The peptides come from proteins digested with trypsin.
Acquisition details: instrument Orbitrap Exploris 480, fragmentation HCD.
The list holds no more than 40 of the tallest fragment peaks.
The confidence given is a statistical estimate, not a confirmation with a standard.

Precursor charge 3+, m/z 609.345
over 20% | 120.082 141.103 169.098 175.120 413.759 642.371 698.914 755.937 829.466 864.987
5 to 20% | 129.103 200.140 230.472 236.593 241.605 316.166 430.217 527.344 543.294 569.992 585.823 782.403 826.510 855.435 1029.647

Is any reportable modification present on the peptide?
No, none.

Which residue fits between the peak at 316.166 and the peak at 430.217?
That is a gap of 114.051, so it matches asparagine (N) (residue mass 114.043).

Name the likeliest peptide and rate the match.
PAFNLLTQDWIPVRR
Confidence: 99%

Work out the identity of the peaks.
mz,ion
829.466,y13^2
864.987,y14^2
169.098,b2
755.937,y12^2
141.103,a2
642.371,y10^2
120.082,F immonium
413.759,y6^2
698.914,y11^2
175.120,y1
585.823,y9^2
826.510,y6
527.344,y4
430.217,b4
543.294,b5
316.166,b3

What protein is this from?
Type I-E CRISPR-associated protein Cse1/CasA (casA, A0A4P6HI22, Solidesulfovibrio carbinolicus), residues 2 to 16.

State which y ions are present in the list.
y1, y4, y6, y9, y10, y11, y12, y13 and y14.

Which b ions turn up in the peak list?
b2, b3, b4 and b5.

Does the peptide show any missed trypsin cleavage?
It contains 1, located after R14.